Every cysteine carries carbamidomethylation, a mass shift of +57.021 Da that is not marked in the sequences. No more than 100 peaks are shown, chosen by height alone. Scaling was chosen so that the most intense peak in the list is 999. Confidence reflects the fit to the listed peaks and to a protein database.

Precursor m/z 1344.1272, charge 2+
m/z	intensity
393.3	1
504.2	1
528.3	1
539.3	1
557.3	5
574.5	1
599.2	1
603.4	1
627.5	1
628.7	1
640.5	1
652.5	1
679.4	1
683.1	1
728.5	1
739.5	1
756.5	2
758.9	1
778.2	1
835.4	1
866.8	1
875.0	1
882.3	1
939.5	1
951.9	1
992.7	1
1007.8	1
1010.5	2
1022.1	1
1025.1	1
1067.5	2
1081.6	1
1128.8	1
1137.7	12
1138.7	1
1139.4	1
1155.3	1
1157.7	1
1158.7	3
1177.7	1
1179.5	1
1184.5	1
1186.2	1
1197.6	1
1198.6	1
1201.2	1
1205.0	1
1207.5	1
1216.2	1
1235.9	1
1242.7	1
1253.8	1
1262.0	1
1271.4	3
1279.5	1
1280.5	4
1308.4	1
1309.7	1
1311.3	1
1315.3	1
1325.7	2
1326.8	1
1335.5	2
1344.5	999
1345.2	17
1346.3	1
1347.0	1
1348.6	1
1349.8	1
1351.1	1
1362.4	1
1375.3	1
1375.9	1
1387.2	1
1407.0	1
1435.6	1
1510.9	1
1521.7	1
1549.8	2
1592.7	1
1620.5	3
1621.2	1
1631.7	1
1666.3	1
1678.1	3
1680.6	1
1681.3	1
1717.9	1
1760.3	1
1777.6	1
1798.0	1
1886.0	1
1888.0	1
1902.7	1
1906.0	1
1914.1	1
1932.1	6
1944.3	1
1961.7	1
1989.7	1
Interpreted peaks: none made
Best candidate: unassigned

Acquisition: Biological source: Homo sapiens. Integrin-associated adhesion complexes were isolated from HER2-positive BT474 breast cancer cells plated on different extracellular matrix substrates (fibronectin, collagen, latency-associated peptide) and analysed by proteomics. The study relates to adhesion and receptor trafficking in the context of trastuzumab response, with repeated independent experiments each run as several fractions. What were the spectra measured on? LTQ FT. Fragments were measured at unit resolution, so match them within 0.5 m/z.